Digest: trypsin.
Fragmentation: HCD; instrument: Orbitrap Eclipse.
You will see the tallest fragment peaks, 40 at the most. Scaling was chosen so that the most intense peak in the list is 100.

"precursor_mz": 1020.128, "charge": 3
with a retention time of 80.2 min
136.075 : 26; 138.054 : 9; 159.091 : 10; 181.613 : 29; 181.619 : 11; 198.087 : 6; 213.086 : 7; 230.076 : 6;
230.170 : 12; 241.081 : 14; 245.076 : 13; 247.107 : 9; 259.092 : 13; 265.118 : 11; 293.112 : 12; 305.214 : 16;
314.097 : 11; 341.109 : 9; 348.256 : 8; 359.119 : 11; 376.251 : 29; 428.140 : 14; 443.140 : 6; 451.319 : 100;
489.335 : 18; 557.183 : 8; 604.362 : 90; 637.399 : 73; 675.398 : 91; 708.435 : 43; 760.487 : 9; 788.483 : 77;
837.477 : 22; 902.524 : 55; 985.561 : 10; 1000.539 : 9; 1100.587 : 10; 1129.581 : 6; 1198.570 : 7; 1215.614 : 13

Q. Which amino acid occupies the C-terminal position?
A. It is lysine (K).

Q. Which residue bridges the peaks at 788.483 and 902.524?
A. Peak-to-peak difference 114.041; matches asparagine (N), residue mass 114.043.

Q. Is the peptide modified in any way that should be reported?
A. Yes, this peptide carries a TMTpro tag on the N-terminus, phosphorylation on T7 and a TMTpro tag on K20.

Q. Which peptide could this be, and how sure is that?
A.
* [+304.2071]-ALDALNT[+79.9663]DDENDEEEYEAWK[+304.2071] (99%)

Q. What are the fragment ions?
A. y1 at 451.319, b4 at 675.398, b3 at 604.362, b5 at 788.483, y2 at 637.399, b6 at 902.524, y3 at 708.435, b1 at 376.251, Imm-Y at 136.075, y4 at 837.477, b2 at 489.335, intact tag at 305.214, internal-EE-H2O at 241.081, internal-DE at 245.076, b9-H3PO4 at 1215.614, internal-EE at 259.092, internal-EY at 293.112, internal-DEN at 359.119, internal-EY-CO at 265.118, b7-H3PO4 at 985.561, b8-H3PO4 at 1100.587, Imm-W at 159.091, y5 at 1000.539, internal-DEN-H2O at 341.109, a5 at 760.487, a1 at 348.256, b8 at 1198.570, internal-ND at 230.076, y6 at 1129.581

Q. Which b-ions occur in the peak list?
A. b1, b2, b3, b4, b5, b6 and b8.